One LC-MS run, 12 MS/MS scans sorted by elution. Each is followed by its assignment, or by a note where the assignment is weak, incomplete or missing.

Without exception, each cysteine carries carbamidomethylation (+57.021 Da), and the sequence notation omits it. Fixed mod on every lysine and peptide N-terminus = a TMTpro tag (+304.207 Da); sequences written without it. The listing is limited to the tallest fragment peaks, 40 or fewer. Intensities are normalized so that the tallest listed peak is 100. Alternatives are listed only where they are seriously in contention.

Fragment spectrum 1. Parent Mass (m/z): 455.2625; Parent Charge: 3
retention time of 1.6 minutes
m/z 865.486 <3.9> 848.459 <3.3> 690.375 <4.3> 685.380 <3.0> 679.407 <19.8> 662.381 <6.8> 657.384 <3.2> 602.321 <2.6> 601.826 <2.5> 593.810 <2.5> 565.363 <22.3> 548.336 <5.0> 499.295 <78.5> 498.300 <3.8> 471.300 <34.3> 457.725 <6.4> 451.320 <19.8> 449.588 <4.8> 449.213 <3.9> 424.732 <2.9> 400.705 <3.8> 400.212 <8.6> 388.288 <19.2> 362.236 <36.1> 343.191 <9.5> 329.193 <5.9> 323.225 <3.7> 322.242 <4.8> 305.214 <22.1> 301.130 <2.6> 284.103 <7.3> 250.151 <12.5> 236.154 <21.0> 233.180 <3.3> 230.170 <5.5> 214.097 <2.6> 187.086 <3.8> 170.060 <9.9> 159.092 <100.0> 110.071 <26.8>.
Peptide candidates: no peptide assigned

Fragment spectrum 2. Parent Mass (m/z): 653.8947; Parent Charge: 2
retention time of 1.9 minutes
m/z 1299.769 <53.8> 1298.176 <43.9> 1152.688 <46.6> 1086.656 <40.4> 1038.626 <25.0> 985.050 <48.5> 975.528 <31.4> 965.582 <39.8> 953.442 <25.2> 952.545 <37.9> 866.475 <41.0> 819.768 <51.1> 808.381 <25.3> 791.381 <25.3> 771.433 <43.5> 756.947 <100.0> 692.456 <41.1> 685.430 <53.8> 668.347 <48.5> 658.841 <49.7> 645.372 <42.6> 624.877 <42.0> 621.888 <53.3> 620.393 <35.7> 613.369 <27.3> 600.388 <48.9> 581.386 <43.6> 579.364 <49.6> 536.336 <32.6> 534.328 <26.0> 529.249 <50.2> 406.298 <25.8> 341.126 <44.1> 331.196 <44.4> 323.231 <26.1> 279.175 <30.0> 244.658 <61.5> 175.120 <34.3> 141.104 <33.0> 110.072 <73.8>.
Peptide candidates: no confident match

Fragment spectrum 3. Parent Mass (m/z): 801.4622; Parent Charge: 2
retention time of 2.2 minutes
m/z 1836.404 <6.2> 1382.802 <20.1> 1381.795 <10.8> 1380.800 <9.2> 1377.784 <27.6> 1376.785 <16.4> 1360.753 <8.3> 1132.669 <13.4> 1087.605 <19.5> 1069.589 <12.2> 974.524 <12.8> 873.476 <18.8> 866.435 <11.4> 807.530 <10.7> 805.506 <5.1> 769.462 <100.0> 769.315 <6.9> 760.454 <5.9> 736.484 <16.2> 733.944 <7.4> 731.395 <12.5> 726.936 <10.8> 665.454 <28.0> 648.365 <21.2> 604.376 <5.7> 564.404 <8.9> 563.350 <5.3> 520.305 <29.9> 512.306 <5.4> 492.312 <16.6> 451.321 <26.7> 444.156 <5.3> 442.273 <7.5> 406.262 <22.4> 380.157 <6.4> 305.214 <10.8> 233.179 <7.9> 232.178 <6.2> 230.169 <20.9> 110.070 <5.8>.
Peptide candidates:
- TNQM[Oxidation]AATIK (0.99)
Mods: oxidation on M4; Molecular formula: C56[13C]14H122N14[15N]4O21S; Theoretical neutral mass: 1600.9104 Da; Cleavages seen: 8 of 8
Peak identities:
305.214 whole tag
406.262 b1
451.321 y1
492.312 a2
520.305 b2
564.404 y2
648.365 b3
665.454 y3
736.484 y4
769.462 precursor-CH4SO²⁺
807.530 y5
866.435 b5
873.476 b6-CH4SO
974.524 b7-CH4SO
1087.605 b8-CH4SO
1132.669 y8-CH4SO

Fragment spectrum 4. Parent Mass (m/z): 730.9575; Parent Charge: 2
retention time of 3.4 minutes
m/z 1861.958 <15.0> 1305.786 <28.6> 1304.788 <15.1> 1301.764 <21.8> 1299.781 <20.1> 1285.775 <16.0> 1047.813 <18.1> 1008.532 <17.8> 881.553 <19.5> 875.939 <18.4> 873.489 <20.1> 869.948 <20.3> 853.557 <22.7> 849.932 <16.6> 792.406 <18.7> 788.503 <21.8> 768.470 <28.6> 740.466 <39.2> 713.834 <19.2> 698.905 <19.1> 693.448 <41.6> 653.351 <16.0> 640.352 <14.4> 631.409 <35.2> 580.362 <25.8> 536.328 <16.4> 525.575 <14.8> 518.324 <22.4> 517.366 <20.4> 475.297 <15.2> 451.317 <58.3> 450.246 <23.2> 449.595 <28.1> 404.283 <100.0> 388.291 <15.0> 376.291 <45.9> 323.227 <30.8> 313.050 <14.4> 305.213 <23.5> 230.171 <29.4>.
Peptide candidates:
- NHLVLEK (0.30)
Peak identities:
305.213 whole tag
451.317 y1
580.362 y2
693.448 y3
768.470 b4
853.557 a5
881.553 b5

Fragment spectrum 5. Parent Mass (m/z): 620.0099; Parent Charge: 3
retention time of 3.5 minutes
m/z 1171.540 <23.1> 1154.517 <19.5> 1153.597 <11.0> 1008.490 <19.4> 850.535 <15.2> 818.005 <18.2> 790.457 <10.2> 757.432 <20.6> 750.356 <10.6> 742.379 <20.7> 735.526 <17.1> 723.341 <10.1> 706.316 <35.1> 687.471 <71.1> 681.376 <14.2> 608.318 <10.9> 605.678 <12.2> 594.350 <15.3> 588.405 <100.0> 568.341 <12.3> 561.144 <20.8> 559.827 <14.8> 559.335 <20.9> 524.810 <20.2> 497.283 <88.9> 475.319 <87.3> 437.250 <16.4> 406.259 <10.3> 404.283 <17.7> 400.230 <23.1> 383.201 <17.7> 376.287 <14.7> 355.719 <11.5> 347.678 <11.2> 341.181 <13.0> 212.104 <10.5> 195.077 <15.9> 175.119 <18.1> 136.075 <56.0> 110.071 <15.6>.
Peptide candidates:
- RWM[Oxidation]LLPPM[Oxidation]PQPR (0.25)
Peak identities:
175.119 y1
383.201 y3-NH3
400.230 y3
497.283 y4
681.376 b8²⁺

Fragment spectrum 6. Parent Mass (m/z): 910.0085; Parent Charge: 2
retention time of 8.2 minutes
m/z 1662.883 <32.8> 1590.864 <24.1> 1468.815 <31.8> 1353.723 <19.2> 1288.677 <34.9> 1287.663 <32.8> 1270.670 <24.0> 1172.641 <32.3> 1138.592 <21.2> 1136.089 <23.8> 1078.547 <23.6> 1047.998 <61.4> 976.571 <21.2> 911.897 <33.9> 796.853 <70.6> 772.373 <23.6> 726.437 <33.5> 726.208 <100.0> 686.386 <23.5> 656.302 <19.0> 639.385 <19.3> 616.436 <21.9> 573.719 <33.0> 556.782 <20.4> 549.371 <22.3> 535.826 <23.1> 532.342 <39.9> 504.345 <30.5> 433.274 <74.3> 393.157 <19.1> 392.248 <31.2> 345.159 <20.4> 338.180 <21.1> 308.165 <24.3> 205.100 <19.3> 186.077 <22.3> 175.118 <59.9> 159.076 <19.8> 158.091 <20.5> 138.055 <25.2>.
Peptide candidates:
- QVPLASPSSMSAALR (0.50)
Peak identities:
158.091 y1-NH3
175.118 y1
433.274 b1
504.345 a2
532.342 b2
1270.670 y13-NH3
1287.663 y13
1288.677 y13 isotope

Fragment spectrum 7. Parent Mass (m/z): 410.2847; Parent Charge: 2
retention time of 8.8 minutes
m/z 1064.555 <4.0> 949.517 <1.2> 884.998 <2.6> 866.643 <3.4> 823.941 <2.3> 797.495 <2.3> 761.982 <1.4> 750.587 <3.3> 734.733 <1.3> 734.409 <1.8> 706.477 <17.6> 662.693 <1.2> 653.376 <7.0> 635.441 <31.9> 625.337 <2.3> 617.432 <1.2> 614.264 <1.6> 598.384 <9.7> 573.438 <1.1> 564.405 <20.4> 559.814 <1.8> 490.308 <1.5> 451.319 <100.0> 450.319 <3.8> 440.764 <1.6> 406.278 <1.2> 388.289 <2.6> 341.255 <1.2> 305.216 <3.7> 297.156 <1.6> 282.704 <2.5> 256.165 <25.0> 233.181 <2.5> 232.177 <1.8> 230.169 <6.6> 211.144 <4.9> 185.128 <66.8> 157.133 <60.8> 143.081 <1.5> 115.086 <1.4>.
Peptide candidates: unidentified

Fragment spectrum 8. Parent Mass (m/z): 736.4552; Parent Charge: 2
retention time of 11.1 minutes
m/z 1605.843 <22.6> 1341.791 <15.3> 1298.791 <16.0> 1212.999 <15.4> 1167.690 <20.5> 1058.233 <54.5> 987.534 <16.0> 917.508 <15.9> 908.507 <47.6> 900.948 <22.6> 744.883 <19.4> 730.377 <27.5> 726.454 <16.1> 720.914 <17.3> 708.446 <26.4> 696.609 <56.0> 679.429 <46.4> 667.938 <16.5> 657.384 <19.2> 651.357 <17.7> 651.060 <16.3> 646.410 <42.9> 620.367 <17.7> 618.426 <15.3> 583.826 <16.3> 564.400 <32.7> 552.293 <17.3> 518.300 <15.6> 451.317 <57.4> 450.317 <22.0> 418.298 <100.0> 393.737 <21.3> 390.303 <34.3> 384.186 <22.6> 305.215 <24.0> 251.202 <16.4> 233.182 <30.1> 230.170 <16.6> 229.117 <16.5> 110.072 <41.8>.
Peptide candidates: unassigned

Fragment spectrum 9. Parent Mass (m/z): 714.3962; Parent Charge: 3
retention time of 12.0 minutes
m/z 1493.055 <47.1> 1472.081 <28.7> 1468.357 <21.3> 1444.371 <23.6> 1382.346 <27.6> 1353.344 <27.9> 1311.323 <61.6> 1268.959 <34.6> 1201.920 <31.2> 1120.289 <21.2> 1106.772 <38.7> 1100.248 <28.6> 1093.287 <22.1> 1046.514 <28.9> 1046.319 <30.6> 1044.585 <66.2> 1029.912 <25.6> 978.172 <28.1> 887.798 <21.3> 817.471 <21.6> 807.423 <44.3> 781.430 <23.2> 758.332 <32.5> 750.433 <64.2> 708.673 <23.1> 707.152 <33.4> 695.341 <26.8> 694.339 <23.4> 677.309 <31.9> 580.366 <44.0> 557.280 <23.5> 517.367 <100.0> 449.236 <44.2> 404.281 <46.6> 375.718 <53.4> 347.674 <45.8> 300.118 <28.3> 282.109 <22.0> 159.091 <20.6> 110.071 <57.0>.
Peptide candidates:
- VLPSDLDLLLHM[Oxidation]NNAR (0.45)
Peak identities:
110.071 imm H
282.109 internal-PSD-H2O
300.118 internal-PSD
404.281 b1
517.367 b2
557.280 y5-CH4SO
694.339 y6-CH4SO
758.332 y6
807.423 y7-CH4SO
1044.585 b7

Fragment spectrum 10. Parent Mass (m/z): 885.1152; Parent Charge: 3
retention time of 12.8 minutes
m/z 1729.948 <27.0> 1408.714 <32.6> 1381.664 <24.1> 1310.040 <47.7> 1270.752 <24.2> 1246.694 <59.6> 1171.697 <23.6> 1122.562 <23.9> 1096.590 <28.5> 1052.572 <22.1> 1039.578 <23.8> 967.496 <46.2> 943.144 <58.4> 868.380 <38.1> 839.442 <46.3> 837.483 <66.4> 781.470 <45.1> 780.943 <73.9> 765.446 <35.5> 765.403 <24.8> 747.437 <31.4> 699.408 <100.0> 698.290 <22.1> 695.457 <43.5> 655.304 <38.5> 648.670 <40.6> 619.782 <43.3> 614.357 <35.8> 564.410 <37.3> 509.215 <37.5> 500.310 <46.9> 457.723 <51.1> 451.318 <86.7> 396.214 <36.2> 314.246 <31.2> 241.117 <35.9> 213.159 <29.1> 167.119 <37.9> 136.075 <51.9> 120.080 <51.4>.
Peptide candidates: not identified

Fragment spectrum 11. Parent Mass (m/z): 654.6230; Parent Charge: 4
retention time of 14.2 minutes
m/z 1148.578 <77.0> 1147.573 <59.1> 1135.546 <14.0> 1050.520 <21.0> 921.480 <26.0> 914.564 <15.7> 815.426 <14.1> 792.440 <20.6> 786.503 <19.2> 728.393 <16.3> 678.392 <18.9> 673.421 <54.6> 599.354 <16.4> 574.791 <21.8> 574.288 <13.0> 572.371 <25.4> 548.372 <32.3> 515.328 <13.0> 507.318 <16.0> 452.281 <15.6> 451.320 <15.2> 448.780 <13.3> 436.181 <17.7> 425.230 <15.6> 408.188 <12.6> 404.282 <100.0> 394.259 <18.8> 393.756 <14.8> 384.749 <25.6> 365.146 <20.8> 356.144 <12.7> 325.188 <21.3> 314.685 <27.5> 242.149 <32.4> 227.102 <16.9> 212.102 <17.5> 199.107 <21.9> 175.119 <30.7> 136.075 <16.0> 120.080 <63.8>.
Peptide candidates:
- VPATLQVLQTLPEENYQVLR (0.99)
Mods: only the fixed ones; Molecular formula: C112[13C]7H196N28[15N]2O35; Theoretical neutral mass: 2614.4655 Da; Cleavages seen: 12 of 19
Peak identities:
136.075 imm Y
175.119 y1
199.107 internal-PE-CO
227.102 internal-PE
242.149 internal-LQ
356.144 internal-PEE
404.282 b1
515.328 y4
572.371 b3
574.288 y9²⁺
673.421 b4
678.392 y5
786.503 b5
792.440 y6
914.564 b6
921.480 y7
1050.520 y8
1147.573 y9
1148.578 y9 isotope

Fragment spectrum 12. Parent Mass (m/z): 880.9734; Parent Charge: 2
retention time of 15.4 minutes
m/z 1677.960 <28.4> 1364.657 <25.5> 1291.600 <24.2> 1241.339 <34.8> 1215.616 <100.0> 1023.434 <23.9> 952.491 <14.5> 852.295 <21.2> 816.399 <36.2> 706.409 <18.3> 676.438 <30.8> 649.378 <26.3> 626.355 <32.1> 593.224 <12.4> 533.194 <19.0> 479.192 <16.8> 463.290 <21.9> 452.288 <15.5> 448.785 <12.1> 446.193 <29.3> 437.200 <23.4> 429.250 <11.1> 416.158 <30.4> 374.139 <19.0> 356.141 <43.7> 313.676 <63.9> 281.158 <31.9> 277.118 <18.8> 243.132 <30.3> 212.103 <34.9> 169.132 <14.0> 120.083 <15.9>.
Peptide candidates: unassigned

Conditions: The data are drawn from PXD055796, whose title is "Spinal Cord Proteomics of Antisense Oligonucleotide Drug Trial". Sample species: Homo sapiens. Sample conditions: run type: fraction series; material: spinal cord tissue; extract: high-pH reversed-phase peptide fraction; fraction: 05. The digest was prepared with trypsin. Mass spectrometer Orbitrap Astral, fragmentation HCD.